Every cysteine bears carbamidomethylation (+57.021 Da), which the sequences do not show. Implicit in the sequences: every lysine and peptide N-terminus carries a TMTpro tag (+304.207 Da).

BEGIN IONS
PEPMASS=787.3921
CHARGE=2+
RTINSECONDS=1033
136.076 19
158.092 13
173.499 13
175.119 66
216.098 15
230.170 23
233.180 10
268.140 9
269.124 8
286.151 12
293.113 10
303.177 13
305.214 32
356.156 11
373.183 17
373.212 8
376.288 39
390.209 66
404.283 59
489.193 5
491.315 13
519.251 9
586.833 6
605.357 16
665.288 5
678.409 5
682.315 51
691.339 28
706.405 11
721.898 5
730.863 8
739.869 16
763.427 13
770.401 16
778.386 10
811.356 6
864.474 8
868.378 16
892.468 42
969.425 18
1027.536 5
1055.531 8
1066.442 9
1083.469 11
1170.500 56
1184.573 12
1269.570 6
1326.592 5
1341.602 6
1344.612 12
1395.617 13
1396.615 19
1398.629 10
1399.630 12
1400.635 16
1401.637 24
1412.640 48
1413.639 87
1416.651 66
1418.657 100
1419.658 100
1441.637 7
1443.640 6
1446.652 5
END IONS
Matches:
#1 VSNTGEYESQR (prob. 99%)
Molecular formula: C59[13C]7H105N17[15N]2O25; Calculated monoisotopic mass: 1572.7705 Da; Explained intensity: 49%; Protein: RCG23920, isoform CRA_b (Pnkd, A6JVT5); Protein positions: 113-123; Taxon: Rattus norvegicus; Measured neutral mass: 1572.770 Da; Stretches of unproven order: none
Annotation: 390.209 y3 | 175.119 y1 | 404.283 b1 | 1170.500 y10 | 682.315 y5 | 892.468 b6 | 376.288 a1 | 305.214 tag ion | 136.076 Y immonium | 969.425 y8 | 373.183 y3-NH3 | 868.378 y7 | 605.357 b3 | 216.098 NT internal | 491.315 b2 | 303.177 y2 | 158.092 y1-NH3 | 763.427 b5 | 1184.573 b8 | 286.151 y2-NH3 | 706.405 b4 | 1083.469 y9 | 778.386 prec-H2O^2+ | 293.113 EY internal | 519.251 y4 | 1066.442 y9-NH3 | 864.474 a6 | 1055.531 b7 | 811.356 y6 | 665.288 y5-NH3 | 1027.536 a7 | 678.409 a4

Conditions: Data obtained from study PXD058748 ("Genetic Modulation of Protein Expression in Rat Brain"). The analysed material came from Rattus norvegicus. The sample: material: whole brain. Digest: trypsin. Acquired on Orbitrap Fusion with HCD.